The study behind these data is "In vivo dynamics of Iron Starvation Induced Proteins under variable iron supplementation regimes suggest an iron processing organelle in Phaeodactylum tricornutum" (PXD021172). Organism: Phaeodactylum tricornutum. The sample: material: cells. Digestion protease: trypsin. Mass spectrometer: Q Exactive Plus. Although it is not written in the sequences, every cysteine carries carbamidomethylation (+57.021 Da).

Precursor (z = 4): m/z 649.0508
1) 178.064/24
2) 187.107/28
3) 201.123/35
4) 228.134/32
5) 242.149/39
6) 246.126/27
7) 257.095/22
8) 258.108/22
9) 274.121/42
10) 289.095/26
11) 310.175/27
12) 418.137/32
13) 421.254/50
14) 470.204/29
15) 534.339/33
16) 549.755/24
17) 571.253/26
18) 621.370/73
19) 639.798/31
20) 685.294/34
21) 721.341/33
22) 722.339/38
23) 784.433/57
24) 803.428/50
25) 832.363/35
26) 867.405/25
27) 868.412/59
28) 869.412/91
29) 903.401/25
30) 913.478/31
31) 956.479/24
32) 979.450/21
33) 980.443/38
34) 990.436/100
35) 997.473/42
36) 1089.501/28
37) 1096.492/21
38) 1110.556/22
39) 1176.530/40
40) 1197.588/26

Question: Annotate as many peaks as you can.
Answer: 990.436: y_8; 274.121: b_2; 1176.530: y_10; 832.363: y_6; 685.294: y_5; 418.137: int. CQE; 470.204: y_3; 1089.501: y_9; 310.175: y_2; 246.126: a_2; 571.253: y_4; 903.401: y_7

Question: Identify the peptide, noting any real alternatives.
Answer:
1) LCQEVAEHELAHSVSAFNTCYK (prob. 99%)

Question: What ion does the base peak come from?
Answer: m/z 990.436 represents y_8, namely the last 8 residues (SAFNTCYK), charge 1+.

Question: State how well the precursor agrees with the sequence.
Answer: m/z calculated: 649.0507. Resulting error: +0.1 ppm.

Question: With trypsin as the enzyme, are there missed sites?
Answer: Zero missed sites.

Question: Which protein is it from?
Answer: mitochondrial processing peptidase (PHATRDRAFT_20787, B7G150), residues 321 to 342.